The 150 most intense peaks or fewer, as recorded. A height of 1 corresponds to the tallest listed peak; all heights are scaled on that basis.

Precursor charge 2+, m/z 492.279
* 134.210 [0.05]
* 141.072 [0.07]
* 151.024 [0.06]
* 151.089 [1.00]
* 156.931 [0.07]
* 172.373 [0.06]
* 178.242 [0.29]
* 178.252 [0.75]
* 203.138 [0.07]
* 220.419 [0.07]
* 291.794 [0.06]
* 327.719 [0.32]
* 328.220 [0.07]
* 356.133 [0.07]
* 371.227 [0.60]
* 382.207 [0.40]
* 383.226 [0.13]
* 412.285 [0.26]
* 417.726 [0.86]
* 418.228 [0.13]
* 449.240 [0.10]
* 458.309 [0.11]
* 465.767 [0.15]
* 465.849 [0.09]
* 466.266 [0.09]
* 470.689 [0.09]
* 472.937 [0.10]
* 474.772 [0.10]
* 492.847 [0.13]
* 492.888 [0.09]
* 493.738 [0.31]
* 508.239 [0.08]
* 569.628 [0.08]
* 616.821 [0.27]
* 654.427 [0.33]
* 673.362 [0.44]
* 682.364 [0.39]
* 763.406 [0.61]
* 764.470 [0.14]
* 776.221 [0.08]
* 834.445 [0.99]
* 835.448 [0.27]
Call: EEAPVRVAL
P(correct): 95%
Alternatives: none in contention
Modified residues: none
Elemental formula: C43H74N12O14
Calculated monoisotopic mass: 982.5447 Da
Intensity explained: 44%
Protein: Kinesin-like protein KIF7 (KIF7, Q2M1P5)
Residues: 12-20
Protein's organism: Homo sapiens
Observed mass: 982.543 Da
Stretches of unproven order: E1-A3, P4-V5, A8-L9
Assignments: 203.138 is y2; 458.309 is y4; 654.427 is y6; 327.719 is y6++; 682.364 is b6; 508.239 is b5-H2O; 763.406 is b7-H2O; 382.207 is b7-H2O++; 834.445 is b8-H2O; 417.726 is b8-H2O++; 328.220 is y6++ 13C; 418.228 is b8-H2O++ 13C; 835.448 is b8-H2O 13C

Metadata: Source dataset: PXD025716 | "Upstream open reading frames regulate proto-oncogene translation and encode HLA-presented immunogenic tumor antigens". Organism(s): Homo sapiens. Sample conditions: material: CD34-enriched hematopoietic progenitor cells from mobilized blood; clinical group: benign (no hematological malignancy); extract: HLA class I peptides (W6/32 immunoaffinity); method: nano-LC-MS/MS, Orbitrap Fusion Lumos, CID, positive. Enzyme: none (no digestion step). Which fragmentation method? CID.